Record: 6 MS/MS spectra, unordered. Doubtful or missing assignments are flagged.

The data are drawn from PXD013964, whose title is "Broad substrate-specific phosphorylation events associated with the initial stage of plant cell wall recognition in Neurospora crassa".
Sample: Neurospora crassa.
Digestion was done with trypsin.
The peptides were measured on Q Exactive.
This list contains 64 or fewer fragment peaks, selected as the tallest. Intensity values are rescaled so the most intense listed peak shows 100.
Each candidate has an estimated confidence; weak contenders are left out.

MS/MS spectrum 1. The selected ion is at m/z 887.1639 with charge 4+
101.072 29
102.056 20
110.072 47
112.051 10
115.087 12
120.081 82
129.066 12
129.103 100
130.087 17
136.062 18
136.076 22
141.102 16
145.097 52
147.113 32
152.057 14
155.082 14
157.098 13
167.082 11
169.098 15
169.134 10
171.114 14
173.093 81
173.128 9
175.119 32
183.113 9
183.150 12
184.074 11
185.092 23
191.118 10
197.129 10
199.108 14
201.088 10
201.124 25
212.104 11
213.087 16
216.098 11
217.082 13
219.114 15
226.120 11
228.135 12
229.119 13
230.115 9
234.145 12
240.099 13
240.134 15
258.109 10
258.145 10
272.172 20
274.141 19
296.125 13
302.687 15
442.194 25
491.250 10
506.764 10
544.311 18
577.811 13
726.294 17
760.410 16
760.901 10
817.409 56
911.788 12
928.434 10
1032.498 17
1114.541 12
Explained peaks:
147.113 → y1
234.145 → y2
491.250 → y4
817.409 → y7
1032.498 → y9
173.093 → b2
274.141 → b3
129.103 → y1-H2O
130.087 → y1-NH3
928.434 → y8-NH3
155.082 → b2-H2O
145.097 → a2
442.194 → internal EQPS
101.072 → imm. Q
102.056 → imm. E
110.072 → imm. H
Top hit: TATPS(+79.97)EQPSASKTHLSEKEPAQQSQPTQEQSK (very low) or TATPSEQPS(+79.97)ASKTHLSEKEPAQQSQPTQEQSK (very low) or TATPSEQPSAS(+79.97)KTHLSEKEPAQQSQPTQEQSK (very low) or TATPSEQPSASKTHLS(+79.97)EKEPAQQSQPTQEQSK (very low)
The peaks do not settle the modification site.

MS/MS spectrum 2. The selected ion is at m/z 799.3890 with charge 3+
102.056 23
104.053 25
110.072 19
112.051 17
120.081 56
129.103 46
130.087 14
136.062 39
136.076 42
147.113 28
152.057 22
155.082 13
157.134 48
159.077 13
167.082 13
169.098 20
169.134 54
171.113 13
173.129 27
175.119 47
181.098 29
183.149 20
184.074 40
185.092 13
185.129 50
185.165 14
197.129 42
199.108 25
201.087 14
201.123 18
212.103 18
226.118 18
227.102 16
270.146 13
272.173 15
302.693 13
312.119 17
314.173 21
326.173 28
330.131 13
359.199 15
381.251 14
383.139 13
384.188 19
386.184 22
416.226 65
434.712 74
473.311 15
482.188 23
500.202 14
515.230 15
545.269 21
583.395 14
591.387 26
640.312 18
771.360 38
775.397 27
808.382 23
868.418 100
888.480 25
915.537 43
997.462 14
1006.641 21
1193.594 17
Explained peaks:
175.119 → y1
416.226 → y4
545.269 → y5
771.360 → y7
386.184 → y7²⁺
868.418 → y8
434.712 → y8²⁺
997.462 → y9
185.129 → b2
381.251 → b4-H3PO4
591.387 → b6-H3PO4
157.134 → a2
270.146 → internal PTA
326.173 → internal PVE
384.188 → internal PTAN
515.230 → internal PTANM
102.056 → imm. E
104.053 → imm. M
Top hit: AILT(+79.97)PIPTANMPVEPPEEPGSR (fairly high)
PTMs: phosphorylation on T4 | Share of listed intensity explained: 38% | Protein: GTPase-activating protein gyp3 (NCU04514, Q7RY49)

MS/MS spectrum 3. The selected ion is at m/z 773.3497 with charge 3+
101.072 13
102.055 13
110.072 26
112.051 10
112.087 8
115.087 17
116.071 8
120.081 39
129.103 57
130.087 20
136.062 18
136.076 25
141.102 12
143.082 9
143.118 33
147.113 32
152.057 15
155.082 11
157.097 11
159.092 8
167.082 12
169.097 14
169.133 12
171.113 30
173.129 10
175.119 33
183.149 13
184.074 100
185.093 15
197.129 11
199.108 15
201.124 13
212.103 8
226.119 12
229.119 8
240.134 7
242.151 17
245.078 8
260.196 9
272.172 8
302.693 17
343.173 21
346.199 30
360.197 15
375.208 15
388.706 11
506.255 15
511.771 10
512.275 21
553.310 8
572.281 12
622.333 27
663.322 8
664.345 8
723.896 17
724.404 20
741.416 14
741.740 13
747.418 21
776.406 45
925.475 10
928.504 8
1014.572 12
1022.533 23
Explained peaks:
147.113 → y1
260.196 → y2
925.475 → y8
1022.533 → y9
511.771 → y9²⁺
343.173 → b3
553.310 → b5
129.103 → y1-H2O
130.087 → y1-NH3
212.103 → b4-NH3²⁺
622.333 → b6-H3PO4
360.197 → b7-H3PO4²⁺
776.406 → b8-H3PO4
388.706 → b8-H3PO4²⁺
102.055 → imm. E
112.087 → imm. R-NH3
120.081 → imm. F
159.092 → imm. W
Top hit: RGEPIS(+79.97)PGPS(+79.97)SAPSSFSWAIK (low) or RGEPIS(+79.97)PGPSS(+79.97)APSSFSWAIK (low)
The peaks do not settle the modification site.
Protein: protein-tyrosine-phosphatase (NCU06252, Q7SB61)

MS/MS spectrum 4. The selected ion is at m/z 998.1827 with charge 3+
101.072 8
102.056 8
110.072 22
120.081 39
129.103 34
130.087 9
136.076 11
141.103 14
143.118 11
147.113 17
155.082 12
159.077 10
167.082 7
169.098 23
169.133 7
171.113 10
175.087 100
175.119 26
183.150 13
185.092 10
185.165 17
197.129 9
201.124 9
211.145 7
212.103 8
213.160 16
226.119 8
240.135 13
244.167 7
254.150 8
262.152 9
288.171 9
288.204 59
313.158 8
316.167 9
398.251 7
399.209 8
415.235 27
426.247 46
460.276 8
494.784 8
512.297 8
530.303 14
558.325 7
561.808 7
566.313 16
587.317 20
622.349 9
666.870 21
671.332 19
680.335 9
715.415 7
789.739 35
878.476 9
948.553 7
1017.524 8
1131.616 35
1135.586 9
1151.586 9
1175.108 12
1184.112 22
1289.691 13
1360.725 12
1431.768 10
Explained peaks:
175.119 → y1
288.204 → y2
587.317 → y5
715.415 → y6
878.476 → y7
1131.616 → y10
566.313 → y10²⁺
1289.691 → y12
1360.725 → y13
1431.768 → y14
1017.524 → b9
426.247 → b4-H3PO4
262.152 → b5-H3PO4²⁺
460.276 → b9-H3PO4²⁺
680.335 → b13-H2O²⁺
254.150 → internal PGV
136.076 → imm. Y
Top hit: RSS(+79.97)IPPSVLSATTAIAAGTPGVYKPSDLR (low) or RS(+79.97)SIPPSVLSATTAIAAGTPGVYKPSDLR (very low)
The peaks do not settle the modification site.
Protein: Transcription factor MST12 (pp-1, Q1K623)

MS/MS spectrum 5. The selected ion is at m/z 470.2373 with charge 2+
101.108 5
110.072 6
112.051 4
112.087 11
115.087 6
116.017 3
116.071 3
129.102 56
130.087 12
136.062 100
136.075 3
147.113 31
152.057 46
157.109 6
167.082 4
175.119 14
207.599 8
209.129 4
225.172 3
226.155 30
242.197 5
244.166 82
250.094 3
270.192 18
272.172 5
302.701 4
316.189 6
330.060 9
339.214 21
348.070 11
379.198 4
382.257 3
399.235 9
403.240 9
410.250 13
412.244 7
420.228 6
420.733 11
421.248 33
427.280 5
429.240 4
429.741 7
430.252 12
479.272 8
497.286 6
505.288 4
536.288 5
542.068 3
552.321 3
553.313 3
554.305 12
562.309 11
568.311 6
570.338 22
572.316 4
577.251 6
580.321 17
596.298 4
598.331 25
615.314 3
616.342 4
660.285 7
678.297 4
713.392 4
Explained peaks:
147.113 → y1
244.166 → y2
270.192 → b2
129.102 → y1-H2O
130.087 → y1-NH3
226.155 → y2-H2O
339.214 → b3-H3PO4
410.250 → b4-H3PO4
497.286 → b5-H3PO4
577.251 → b5-H2O
598.331 → b6-H3PO4
678.297 → b6-H2O
242.197 → a2
421.248 → precursor-H3PO4²⁺
101.108 → imm. K
112.087 → imm. R-NH3
Top hit: RLS(+79.97)ASTPK (fairly high)
PTMs: phosphorylation on S3 | Share of listed intensity explained: 45% | Protein: BIR-domain-containing protein (NCU06621, Q7S9P5)

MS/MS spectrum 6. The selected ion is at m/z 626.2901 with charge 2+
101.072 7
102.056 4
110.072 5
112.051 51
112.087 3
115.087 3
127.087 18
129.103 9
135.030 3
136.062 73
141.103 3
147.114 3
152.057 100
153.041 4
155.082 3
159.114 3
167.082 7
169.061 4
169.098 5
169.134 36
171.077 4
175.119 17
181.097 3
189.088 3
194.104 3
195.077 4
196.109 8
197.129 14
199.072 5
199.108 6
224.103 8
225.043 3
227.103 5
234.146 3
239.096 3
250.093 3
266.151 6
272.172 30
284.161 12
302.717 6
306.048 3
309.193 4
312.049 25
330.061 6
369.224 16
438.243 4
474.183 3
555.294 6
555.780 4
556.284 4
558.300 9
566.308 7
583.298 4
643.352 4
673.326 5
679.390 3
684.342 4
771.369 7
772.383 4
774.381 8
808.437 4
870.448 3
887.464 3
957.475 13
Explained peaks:
175.119 → y1
558.300 → y5
171.077 → b2-H3PO4
101.072 → imm. Q
112.087 → imm. R-NH3
Top hit: TS(+79.97)PLTNQGPTR (low) or PVSVS(+79.97)TGANSPR (very low)